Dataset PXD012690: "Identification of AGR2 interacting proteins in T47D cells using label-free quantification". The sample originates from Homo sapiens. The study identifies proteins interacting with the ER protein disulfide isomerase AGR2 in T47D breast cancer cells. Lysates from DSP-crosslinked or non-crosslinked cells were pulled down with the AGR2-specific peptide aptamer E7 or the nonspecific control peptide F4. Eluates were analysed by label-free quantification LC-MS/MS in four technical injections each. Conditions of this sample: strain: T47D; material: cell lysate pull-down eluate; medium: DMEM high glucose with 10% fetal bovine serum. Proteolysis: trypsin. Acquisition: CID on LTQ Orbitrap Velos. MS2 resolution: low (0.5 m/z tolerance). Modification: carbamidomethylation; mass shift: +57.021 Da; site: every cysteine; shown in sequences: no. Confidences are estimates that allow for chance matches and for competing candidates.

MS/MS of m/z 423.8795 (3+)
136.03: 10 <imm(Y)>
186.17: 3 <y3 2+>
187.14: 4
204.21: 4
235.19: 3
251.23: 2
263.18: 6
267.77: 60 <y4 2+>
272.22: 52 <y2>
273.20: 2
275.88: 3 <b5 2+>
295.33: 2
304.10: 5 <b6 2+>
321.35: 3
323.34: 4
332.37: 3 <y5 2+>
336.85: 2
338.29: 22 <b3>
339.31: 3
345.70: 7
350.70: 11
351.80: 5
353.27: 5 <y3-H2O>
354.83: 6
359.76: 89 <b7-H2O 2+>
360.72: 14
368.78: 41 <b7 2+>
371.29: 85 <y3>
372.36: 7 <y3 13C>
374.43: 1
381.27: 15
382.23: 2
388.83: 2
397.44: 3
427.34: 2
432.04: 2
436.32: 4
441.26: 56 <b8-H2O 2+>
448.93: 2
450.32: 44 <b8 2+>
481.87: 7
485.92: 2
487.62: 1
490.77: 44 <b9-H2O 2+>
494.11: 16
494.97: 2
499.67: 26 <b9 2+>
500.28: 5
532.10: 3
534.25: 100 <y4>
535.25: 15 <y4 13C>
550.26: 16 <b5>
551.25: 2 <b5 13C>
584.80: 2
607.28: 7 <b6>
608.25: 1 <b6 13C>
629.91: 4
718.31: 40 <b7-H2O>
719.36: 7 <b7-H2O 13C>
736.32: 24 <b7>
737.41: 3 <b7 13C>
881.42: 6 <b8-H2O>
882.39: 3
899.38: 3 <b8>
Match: HLSPDGQ(deam)YVPR
Conf.: secure, 99%
Lower-ranked matches: n/a
Elemental formula: C56H84N16O18
Precursor mass error: +1.4 ppm
Explained intensity: 83%
Protein match: Anterior gradient protein 2 homolog (AGR2, O95994)
Organism: Homo sapiens